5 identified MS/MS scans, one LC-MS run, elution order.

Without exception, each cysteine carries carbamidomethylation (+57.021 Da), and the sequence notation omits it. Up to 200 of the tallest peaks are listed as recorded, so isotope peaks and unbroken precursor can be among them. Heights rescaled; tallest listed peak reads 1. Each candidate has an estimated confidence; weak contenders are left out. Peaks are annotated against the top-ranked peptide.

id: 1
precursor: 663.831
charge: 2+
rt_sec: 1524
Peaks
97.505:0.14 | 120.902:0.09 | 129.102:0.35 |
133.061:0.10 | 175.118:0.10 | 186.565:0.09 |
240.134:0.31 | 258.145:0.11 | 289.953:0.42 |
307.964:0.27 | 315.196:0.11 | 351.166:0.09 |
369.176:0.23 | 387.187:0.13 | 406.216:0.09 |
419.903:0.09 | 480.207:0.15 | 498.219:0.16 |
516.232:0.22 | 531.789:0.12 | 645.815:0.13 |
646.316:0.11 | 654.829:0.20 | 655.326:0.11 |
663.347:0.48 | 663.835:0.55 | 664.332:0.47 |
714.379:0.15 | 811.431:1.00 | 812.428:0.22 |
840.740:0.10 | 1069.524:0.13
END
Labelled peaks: 133.06 is y1 | 240.13 is b2-H2O | 258.15 is b2 | 369.18 is b3-H2O | 387.19 is b3 | 406.22 is y8++ | 498.22 is b4-H2O | 516.23 is b4 | 654.83 is precursor-H2O++ | 655.33 is precursor-H2O++ M+1 | 663.84 is precursor++ | 664.33 is precursor++ M+1 | 714.38 is y7 | 811.43 is y8 | 812.43 is y8 M+1 | 1069.52 is y10
Top candidate: EKEEPPGEKVAN - very likely
Modified residues: none
Explained intensity: 59%
Measured neutral mass: 1325.647 Da

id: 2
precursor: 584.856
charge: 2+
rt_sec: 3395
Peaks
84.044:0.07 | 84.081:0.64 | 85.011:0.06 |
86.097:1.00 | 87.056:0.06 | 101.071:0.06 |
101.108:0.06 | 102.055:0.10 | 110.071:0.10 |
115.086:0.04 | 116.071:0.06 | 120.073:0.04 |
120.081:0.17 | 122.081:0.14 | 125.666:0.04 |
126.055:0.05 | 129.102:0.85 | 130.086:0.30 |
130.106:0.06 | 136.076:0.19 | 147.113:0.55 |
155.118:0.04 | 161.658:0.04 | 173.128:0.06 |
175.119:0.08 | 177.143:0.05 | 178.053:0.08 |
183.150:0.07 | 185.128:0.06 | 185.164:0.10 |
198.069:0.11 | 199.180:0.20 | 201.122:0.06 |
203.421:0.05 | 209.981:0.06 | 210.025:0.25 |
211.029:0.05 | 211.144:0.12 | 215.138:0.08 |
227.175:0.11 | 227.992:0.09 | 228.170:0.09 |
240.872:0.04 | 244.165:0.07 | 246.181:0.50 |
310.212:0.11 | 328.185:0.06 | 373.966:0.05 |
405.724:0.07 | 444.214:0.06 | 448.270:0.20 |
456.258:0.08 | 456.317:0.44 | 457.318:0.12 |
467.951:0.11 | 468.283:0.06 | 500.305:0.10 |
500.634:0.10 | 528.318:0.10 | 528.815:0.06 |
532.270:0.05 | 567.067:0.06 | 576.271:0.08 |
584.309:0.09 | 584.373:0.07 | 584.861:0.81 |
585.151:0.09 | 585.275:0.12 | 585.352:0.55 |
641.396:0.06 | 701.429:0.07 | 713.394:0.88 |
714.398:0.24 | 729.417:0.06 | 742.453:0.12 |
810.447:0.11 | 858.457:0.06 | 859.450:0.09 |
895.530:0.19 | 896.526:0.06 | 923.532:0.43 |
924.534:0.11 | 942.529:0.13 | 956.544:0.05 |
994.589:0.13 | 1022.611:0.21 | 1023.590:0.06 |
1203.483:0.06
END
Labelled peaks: 84.08 is imm K-NH3 | 86.10 is imm L/I | 87.06 is imm N | 101.11 is imm K | 129.10 is y1-H2O | 130.09 is y1-NH3 | 130.11 is y1-H2O M+1 | 147.11 is y1 | 183.15 is PI-CO internal | 199.18 is a2 | 211.14 is PI internal | 227.18 is b2 | 228.17 is y2-H2O | 246.18 is y2 | 310.21 is PIV internal | 405.72 is b7++ | 456.32 is y4 | 457.32 is y4 M+1 | 528.32 is y9++ | 528.82 is y9++ M+1 | 713.39 is b6 | 714.40 is b6 M+1 | 810.45 is b7 | 895.53 is a8 | 896.53 is a8 M+1 | 923.53 is b8 | 924.53 is b8 M+1 | 942.53 is y8 | 1022.61 is b9
Top candidate: ILNTRDPIVK - near certain
Modified residues: none
Explained intensity: 57%
Measured neutral mass: 1167.697 Da

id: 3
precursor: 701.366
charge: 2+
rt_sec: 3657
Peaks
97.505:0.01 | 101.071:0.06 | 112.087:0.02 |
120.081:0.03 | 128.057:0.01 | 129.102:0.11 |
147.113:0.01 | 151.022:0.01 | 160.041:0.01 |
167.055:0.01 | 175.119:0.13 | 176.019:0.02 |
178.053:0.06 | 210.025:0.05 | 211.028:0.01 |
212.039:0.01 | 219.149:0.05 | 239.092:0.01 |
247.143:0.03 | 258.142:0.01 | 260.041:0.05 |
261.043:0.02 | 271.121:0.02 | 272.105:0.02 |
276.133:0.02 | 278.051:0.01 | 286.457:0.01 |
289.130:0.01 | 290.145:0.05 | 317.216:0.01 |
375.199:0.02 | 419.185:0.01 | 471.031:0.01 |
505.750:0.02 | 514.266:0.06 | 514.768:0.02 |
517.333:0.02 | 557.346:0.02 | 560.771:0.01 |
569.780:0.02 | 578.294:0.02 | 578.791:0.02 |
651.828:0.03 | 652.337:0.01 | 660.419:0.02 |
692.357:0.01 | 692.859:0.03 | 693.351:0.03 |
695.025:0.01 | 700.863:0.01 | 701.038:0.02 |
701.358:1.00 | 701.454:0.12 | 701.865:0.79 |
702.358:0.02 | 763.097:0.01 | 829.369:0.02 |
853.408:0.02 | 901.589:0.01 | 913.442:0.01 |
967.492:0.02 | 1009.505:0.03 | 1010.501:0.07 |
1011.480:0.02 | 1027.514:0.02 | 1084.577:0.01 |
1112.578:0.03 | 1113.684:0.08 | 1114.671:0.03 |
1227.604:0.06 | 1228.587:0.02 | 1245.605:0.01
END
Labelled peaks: 101.07 is imm Q | 112.09 is imm R-NH3 | 120.08 is imm F | 175.12 is y1 | 219.15 is a2 | 247.14 is b2 | 276.13 is FQ internal | 290.15 is y2 | 375.20 is b3 | 419.19 is y3 | 505.75 is y8-NH3++ | 514.27 is y8++ | 514.77 is y8++ M+1 | 569.78 is y9-NH3++ | 578.29 is y9++ | 578.79 is y9++ M+1 | 651.83 is y10++ | 692.36 is precursor-H2O++ | 701.36 is precursor++ | 701.87 is precursor++ M+1 | 913.44 is y7-NH3 | 1009.51 is y8-H2O | 1010.50 is y8-NH3 | 1027.51 is y8 | 1084.58 is a9 | 1112.58 is b9 | 1227.60 is b10
Top candidate: VFQPQNLREDR - near certain
Modified residues: none
Explained intensity: 70%
Measured neutral mass: 1400.717 Da

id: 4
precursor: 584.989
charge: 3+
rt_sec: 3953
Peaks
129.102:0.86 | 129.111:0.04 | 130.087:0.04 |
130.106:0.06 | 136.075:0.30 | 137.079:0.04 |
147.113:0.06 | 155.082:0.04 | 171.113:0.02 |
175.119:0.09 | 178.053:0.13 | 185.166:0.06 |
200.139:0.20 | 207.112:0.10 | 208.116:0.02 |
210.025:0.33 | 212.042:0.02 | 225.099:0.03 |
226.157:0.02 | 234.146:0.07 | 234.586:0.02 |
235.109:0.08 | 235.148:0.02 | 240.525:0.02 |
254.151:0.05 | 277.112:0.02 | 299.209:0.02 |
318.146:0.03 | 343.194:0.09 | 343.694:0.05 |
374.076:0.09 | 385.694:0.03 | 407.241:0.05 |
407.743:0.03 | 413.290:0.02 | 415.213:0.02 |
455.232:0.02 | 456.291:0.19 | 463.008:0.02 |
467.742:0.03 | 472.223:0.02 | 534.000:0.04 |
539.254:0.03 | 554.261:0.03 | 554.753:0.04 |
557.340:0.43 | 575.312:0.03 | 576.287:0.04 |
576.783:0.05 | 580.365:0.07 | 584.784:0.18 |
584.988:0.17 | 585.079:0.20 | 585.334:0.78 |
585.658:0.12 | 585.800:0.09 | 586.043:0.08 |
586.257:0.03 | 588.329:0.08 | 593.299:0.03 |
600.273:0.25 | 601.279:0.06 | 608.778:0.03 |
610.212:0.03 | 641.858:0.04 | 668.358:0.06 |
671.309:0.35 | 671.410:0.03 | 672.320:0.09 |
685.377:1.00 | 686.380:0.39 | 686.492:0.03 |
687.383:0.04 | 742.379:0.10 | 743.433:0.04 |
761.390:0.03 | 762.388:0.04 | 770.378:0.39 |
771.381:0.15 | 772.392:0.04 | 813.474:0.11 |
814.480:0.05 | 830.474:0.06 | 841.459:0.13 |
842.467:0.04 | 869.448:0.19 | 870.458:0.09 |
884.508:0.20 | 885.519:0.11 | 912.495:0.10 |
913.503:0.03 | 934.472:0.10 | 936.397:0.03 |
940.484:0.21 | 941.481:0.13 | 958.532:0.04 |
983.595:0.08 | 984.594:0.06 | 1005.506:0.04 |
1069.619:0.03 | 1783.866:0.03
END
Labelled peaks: 129.11 is a1 | 155.08 is PG internal | 171.11 is AV internal | 175.12 is y1 | 200.14 is AK internal | 226.16 is KP internal | 254.15 is PGV internal | 299.21 is VAK internal | 343.19 is y6++ | 343.69 is y6++ M+1 | 385.69 is b8++ | 407.24 is y7++ | 407.74 is y7++ M+1 | 415.21 is y3-NH3 | 584.99 is precursor+++ | 588.33 is y5 | 600.27 is b6 | 601.28 is b6 M+1 | 668.36 is y6-NH3 | 671.31 is b7 | 685.38 is y6 | 686.38 is y6 M+1 | 687.38 is y6 M+2 | 770.38 is b8 | 771.38 is b8 M+1 | 813.47 is y7 | 814.48 is y7 M+1 | 841.46 is a9 | 842.47 is a9 M+1 | 869.45 is b9 | 870.46 is b9 M+1 | 884.51 is y8 | 912.50 is a10 | 913.50 is a10 M+1 | 940.48 is b10 | 941.48 is b10 M+1
Top candidate: RAEAGDAVVAKPGVWAR - near certain
Modified residues: none
Explained intensity: 45%
Measured neutral mass: 1751.945 Da

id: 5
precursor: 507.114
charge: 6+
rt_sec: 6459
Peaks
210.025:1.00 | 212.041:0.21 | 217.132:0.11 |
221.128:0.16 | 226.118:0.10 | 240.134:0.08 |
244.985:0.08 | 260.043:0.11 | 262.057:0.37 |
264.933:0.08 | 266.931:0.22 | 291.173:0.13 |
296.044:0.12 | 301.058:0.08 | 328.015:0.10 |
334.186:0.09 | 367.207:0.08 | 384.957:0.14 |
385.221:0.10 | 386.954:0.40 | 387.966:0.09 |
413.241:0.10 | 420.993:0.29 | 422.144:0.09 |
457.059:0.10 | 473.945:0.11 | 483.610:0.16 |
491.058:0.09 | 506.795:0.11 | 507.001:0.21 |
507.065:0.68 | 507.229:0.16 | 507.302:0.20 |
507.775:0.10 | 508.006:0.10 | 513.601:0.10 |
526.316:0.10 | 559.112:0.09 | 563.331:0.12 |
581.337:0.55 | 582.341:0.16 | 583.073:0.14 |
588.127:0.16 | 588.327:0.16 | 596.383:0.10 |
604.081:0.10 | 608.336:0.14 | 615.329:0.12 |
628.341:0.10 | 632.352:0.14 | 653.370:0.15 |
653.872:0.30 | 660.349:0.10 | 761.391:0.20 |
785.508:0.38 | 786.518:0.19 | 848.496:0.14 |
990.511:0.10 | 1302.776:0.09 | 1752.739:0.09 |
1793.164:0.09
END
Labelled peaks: 221.13 is a2 | 291.17 is y5++ | 334.19 is PVH internal | 367.21 is y3-H2O | 385.22 is y3 | 483.61 is y13+++ | 526.32 is y14+++ | 563.33 is y5-H2O | 581.34 is y5 | 582.34 is y5 M+1 | 608.34 is precursor^5 | 615.33 is b5-NH3 | 632.35 is b5 | 761.39 is b6 | 848.50 is y8
Top candidate: TFRLNEIDKESQKPFEVKGPLPVHTK - very likely
Modified residues: none
Explained intensity: 23%
Measured neutral mass: 3036.640 Da

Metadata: The study covers Homo sapiens and Mus musculus. Proteins were digested with trypsin. The mass spectrometer was Q Exactive.